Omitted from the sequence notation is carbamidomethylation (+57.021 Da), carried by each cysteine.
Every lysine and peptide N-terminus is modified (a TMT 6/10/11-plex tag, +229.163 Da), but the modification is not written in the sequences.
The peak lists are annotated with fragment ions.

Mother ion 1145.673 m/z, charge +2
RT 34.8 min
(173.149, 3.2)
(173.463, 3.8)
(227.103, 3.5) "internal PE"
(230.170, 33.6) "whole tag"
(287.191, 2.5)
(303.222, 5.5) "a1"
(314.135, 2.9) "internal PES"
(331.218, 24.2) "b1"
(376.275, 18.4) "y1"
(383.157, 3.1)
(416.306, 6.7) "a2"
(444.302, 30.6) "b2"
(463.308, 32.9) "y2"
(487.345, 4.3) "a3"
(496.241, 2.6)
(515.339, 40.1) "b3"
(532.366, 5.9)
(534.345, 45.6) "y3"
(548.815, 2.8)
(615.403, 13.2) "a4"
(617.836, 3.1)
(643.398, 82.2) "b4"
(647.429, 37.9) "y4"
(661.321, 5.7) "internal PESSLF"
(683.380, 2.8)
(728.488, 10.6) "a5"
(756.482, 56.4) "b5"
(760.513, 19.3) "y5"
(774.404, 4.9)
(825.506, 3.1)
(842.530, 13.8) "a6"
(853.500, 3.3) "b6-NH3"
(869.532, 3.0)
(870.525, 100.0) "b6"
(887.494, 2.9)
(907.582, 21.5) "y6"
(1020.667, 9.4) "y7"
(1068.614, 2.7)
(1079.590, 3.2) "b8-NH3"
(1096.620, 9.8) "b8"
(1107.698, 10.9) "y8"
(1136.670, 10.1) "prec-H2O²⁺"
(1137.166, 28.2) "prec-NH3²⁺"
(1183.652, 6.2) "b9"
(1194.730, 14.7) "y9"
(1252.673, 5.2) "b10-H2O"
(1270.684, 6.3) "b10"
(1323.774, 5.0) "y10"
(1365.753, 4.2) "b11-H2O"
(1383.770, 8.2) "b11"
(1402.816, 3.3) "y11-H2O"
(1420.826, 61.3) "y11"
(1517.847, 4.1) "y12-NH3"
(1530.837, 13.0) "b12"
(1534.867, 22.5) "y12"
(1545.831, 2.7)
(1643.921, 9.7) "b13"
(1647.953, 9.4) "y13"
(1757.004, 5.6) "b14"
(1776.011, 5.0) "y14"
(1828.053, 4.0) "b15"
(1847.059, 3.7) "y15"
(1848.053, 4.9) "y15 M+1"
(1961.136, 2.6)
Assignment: TLAQLNPESSLFIIASK, probability 0.99
Chemical formula: C99[13C]8H178N22[15N]2O30
Intensity explained: 94%
Bond coverage: 16 of 16
Source protein: Glucose-6-phosphate isomerase (GPI, P06744)
Location: 195-211
Taxon: Homo sapiens
Neutral mass: 2289.331 Da
Residues whose order the peaks leave open: none

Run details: Sample organism: Homo sapiens. Sample details: material: sperm from semen; clinical group: normal. Enzyme: trypsin. Instrument = Orbitrap Fusion; fragmentation = HCD.